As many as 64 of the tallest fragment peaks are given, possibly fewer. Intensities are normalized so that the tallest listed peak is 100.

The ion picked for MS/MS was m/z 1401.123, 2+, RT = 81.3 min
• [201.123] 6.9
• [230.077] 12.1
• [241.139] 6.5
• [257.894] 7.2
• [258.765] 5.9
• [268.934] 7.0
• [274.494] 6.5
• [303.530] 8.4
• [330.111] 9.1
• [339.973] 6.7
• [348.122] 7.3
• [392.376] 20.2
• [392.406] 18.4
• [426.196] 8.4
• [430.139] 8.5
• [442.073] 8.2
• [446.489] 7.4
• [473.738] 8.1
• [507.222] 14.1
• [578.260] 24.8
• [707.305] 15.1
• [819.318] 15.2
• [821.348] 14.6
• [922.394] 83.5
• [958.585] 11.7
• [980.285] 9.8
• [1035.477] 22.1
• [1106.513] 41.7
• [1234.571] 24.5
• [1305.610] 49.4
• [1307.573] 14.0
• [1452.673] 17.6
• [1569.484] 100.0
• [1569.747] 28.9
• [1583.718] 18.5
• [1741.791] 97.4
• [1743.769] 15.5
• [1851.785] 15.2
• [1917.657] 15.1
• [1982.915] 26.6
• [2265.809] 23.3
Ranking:
* DGGLESMELQGTMFAQAITNEAC[Carbamidomethyl]EAK | 99%
Modified residues: carbamidomethylation on C23 | Chemical formula: C115H185N31O44S3 | Monoisotopic mass: 2800.2354 Da | Bonds covered: 14 of 25 | Source protein: Coatomer subunit delta (A0A5K4F7M2) | Species: Schistosoma mansoni | Order not fixed by the main ion series: D1-G3, L4-E8, L9-Q10, G11-T12, C23-K26
Peaks accounted for:
201.123,y2-NH3+
230.077,b3+
330.111,internal-ESM-H2O
348.122,internal-ESM
507.222,y4+
578.260,y5+
707.305,y6+
819.318,b8+
821.348,y7+
922.394,y8+
1035.477,y9+
1106.513,y10+
1234.571,y11+
1305.610,y12+
1452.673,y13+
1583.718,y14+
1741.791,y16+
1982.915,y18+

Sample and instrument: Organism of origin: Schistosoma mansoni. The sample: material: esophageal fragment; time: adult, 45 days after mouse infection. Digestion enzyme: trypsin.